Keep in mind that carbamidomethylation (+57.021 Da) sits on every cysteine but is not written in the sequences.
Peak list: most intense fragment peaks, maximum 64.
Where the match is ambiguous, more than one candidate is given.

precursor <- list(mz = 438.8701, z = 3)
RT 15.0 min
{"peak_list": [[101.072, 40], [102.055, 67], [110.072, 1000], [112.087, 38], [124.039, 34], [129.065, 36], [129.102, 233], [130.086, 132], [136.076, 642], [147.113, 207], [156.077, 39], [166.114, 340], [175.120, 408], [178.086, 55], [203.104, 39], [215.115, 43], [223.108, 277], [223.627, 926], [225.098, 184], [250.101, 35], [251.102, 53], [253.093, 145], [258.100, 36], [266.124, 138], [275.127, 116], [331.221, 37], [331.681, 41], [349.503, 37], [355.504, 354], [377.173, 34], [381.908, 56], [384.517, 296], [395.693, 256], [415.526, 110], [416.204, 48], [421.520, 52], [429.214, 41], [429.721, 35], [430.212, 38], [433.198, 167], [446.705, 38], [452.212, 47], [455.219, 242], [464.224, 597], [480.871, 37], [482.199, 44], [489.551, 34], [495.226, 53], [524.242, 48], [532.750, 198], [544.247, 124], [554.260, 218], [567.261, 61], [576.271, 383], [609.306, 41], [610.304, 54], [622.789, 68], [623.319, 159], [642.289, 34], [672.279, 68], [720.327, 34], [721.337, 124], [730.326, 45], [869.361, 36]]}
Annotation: 175.120 -> y1 | 331.221 -> y2 | 166.114 -> y2²⁺ | 223.627 -> y3²⁺ | 395.693 -> y6²⁺ | 464.224 -> y7²⁺ | 532.750 -> y8²⁺ | 355.504 -> y8³⁺ | 576.271 -> y9²⁺ | 384.517 -> y9³⁺ | 251.102 -> b2 | 869.361 -> b7 | 215.115 -> y3-NH3²⁺ | 544.247 -> y4-NH3 | 455.219 -> y7-H2O²⁺ | 524.242 -> y8-NH3²⁺ | 567.261 -> y9-H2O²⁺ | 223.108 -> a2 | 433.198 -> prec-NH3³⁺ | 225.098 -> internal-SH | 275.127 -> internal-HH | 482.199 -> internal-HTQD | 101.072 -> immonium Q | 110.072 -> immonium H | 112.087 -> immonium R-NH3 | 136.076 -> immonium Y
Peptide call: YSHHTQDDRR
Assignment confidence: 99%
Mods: none
Molecular formula: C53H79N21O19
Calculated monoisotopic mass: 1313.5861 Da
Error: +1.8 ppm
Cleavages seen: 7 of 9
Observed mass: 1313.588 Da

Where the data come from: Sample from Homo sapiens. Experimental condition: material: colorectal tissue, microdissected cells (FFPE); clinical group: adenoma. Fragmentation mode: HCD.